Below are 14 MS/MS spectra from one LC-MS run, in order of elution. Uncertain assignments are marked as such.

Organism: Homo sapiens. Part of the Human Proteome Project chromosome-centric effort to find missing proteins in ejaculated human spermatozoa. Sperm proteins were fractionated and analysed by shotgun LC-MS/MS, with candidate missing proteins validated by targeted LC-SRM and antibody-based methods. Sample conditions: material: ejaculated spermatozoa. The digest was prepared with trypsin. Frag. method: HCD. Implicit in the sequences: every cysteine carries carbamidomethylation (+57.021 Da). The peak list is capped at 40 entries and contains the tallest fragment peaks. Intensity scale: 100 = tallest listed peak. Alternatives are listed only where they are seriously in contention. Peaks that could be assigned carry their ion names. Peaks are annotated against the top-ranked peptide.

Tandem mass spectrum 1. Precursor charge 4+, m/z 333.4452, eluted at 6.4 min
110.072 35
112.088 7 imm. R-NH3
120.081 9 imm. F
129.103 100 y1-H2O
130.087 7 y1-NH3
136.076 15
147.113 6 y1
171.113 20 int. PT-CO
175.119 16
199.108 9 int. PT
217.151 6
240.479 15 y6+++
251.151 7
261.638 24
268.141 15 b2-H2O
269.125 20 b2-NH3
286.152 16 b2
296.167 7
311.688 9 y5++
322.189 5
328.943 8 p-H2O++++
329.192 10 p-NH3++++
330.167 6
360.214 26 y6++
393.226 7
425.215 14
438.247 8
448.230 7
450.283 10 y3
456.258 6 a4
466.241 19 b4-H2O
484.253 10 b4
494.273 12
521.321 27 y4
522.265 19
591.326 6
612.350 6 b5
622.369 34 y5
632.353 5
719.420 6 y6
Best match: ERPTKPTAFRK
ID confidence: 99%
Calculated monoisotopic mass: 1329.7517 Da | Intensity explained: 66%

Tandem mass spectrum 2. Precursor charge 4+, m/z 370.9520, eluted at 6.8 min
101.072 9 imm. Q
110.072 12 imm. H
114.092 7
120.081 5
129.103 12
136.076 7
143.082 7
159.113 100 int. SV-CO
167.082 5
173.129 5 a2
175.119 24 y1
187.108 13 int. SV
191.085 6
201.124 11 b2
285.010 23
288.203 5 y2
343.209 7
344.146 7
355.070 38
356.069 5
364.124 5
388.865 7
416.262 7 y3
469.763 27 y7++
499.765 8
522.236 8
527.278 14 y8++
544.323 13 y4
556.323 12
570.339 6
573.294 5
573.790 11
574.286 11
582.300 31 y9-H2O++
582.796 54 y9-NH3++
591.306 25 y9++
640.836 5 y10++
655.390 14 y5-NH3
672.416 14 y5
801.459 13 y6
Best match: ISVQDHEKQQLR
ID confidence: 99%
Calculated monoisotopic mass: 1479.7794 Da | Intensity explained: 66%

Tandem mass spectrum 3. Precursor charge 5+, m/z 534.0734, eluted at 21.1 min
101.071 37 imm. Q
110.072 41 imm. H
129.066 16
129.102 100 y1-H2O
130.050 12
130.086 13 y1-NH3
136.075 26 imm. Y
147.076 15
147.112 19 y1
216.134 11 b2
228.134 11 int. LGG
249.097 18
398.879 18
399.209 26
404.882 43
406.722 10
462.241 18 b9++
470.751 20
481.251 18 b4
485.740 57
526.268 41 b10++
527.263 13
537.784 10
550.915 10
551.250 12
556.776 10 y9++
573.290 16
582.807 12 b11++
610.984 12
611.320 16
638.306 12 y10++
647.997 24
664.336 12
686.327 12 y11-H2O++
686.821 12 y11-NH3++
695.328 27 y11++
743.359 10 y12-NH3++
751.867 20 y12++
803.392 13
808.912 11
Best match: SKQHLGGSQQLLNYKQEGRDHDK
ID confidence: 90%
Calculated monoisotopic mass: 2665.3321 Da | Intensity explained: 54%

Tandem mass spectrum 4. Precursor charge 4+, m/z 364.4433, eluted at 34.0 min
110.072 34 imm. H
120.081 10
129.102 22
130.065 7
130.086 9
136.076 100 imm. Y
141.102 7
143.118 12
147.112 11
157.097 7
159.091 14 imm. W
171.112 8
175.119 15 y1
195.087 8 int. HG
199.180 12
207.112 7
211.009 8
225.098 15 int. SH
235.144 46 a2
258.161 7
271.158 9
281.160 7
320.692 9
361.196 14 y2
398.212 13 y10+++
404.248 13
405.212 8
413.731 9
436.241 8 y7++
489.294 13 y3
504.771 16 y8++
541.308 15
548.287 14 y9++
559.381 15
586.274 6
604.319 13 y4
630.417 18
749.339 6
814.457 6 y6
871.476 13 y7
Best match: YVPSHGPLDKWR
ID confidence: 99%
Calculated monoisotopic mass: 1453.7466 Da | Intensity explained: 58%

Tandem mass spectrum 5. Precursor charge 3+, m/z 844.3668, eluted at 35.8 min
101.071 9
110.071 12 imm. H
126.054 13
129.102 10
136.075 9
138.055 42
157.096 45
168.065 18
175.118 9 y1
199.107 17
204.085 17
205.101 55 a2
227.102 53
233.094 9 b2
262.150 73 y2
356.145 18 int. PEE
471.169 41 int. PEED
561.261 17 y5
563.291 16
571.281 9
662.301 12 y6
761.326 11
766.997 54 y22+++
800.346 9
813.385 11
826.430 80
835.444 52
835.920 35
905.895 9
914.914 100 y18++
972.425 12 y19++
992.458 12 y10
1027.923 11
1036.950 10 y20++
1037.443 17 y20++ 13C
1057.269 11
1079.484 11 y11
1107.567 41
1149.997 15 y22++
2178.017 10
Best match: TMPEEDPATLDDHSGTTATPSN(+0.98)SR
ID confidence: 90%
Calculated monoisotopic mass: 2530.0766 Da | Intensity explained: 47%

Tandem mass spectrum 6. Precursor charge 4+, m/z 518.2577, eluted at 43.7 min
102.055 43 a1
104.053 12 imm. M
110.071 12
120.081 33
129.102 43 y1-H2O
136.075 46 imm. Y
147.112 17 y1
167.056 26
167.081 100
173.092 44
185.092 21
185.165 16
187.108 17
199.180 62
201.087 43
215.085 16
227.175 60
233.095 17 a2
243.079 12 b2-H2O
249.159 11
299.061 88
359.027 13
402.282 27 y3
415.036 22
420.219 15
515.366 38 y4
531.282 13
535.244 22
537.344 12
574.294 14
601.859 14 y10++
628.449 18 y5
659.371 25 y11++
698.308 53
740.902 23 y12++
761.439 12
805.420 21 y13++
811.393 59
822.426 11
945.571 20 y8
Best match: EMAEEYDEKTSELLVRK
ID confidence: 99%
Calculated monoisotopic mass: 2068.9987 Da | Intensity explained: 32%

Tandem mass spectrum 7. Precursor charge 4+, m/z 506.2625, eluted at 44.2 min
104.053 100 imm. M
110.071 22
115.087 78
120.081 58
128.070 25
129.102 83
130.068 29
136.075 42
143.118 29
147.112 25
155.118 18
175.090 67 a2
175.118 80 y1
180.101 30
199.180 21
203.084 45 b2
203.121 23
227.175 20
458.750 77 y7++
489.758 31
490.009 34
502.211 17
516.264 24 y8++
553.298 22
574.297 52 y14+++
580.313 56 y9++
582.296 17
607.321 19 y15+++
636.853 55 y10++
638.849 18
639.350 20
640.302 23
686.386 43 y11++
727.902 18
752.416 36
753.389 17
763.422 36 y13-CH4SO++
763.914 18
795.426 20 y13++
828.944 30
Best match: MAVMAM(+15.99)VIKDDRLNKDR
ID confidence: 85%
Next best: MAVM(+15.99)AMVIKDDRLNKDR (confidence 10%)
Calculated monoisotopic mass: 2021.0220 Da | Intensity explained: 46%

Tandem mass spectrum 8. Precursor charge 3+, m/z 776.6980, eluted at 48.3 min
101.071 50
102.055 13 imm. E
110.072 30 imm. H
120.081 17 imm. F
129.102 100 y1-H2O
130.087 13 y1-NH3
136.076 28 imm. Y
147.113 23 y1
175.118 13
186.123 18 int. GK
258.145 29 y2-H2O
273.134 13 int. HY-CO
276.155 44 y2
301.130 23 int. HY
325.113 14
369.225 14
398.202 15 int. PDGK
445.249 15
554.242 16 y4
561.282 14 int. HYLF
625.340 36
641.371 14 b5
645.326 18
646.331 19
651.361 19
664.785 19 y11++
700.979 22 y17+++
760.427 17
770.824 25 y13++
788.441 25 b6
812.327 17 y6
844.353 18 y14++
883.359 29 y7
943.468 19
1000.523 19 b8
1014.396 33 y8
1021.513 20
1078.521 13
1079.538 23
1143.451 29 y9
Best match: KVHYLFPDGKEMAEEYDEK
ID confidence: 99%
Calculated monoisotopic mass: 2327.0780 Da | Intensity explained: 69%

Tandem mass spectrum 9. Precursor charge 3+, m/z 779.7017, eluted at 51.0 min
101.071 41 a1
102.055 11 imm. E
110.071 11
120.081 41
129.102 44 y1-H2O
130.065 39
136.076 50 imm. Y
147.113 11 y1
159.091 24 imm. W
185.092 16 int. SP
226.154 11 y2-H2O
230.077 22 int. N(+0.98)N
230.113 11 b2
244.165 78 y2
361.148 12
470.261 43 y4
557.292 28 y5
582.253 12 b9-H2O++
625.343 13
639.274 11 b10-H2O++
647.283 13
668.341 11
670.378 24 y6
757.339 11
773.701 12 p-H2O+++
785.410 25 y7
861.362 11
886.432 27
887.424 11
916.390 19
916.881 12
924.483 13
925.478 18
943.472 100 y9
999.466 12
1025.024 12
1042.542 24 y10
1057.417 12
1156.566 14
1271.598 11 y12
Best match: QTETKWEYN(+0.98)NVGTDLSPEPK
ID confidence: 55%
Next best: QTETKWEYNN(+0.98)VGTDLSPEPK (confidence 40%)

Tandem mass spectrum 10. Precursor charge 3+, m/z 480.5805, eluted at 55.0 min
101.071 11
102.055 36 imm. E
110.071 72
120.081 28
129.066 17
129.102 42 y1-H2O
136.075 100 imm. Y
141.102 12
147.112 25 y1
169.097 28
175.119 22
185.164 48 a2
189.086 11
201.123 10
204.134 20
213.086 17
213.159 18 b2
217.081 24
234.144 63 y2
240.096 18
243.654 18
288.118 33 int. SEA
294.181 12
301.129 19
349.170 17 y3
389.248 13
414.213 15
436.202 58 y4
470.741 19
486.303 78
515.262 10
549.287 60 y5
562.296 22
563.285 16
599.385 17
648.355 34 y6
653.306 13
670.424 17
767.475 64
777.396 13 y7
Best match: LVSEAYEVLSDSK
ID confidence: 99%
Calculated monoisotopic mass: 1438.7191 Da | Intensity explained: 47%

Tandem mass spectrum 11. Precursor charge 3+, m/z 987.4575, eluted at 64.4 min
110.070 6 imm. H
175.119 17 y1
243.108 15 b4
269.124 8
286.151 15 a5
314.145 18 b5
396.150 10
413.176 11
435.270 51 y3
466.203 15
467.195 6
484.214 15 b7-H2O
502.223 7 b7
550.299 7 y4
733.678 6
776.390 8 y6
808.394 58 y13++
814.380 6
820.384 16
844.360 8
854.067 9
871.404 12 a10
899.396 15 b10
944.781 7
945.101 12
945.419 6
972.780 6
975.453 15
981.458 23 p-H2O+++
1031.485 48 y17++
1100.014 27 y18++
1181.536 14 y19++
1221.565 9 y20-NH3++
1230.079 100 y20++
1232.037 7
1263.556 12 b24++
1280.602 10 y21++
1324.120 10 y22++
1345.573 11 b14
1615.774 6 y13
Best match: AGGGASTPYHSPFDTGYTFRNPEDIFR
ID confidence: 90%
Calculated monoisotopic mass: 2959.3525 Da | Intensity explained: 78%

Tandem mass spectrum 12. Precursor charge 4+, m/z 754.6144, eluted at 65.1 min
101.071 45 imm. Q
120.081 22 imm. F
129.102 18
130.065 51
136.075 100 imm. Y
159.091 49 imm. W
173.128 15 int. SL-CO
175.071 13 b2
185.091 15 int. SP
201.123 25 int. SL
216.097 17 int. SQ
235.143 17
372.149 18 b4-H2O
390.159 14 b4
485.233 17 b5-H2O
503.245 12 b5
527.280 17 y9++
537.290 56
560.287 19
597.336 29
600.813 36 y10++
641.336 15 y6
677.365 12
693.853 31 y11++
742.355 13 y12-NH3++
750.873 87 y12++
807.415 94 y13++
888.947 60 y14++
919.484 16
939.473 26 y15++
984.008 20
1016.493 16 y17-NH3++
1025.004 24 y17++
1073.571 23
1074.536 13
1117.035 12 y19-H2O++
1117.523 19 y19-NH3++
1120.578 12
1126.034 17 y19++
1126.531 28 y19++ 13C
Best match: SSQSLVYSDGNTYLNWFQQRPGQSPR
ID confidence: 99%
Calculated monoisotopic mass: 3014.4271 Da | Intensity explained: 75%

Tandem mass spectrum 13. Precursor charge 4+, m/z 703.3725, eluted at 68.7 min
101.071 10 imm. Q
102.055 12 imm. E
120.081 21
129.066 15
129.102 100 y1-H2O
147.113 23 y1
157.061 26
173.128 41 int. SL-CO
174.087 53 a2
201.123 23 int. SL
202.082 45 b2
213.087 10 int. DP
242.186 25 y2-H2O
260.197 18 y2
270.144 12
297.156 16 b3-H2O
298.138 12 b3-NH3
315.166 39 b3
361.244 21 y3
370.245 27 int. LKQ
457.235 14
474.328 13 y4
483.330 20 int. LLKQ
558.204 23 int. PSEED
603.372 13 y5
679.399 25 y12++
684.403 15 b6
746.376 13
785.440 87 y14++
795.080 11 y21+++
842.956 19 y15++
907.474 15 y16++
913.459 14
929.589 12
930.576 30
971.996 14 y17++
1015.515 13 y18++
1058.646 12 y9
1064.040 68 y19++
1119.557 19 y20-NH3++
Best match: NSLLKQPSEEDPDEGIKDLVEITLK
ID confidence: 99%
Calculated monoisotopic mass: 2809.4597 Da | Intensity explained: 84%

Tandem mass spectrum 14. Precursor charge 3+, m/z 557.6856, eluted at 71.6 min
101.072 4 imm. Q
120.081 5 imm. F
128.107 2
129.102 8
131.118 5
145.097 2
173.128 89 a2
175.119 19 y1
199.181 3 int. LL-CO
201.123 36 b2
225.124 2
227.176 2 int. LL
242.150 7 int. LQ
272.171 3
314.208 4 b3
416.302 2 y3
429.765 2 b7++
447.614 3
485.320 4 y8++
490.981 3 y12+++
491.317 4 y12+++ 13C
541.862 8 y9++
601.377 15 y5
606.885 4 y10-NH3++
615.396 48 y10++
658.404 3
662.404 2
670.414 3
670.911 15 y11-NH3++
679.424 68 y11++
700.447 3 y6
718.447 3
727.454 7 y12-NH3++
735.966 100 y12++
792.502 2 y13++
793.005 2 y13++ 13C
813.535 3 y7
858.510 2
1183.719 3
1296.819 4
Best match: SLLQFLRLVGQLKR
ID confidence: 99%
Calculated monoisotopic mass: 1670.0355 Da | Intensity explained: 91%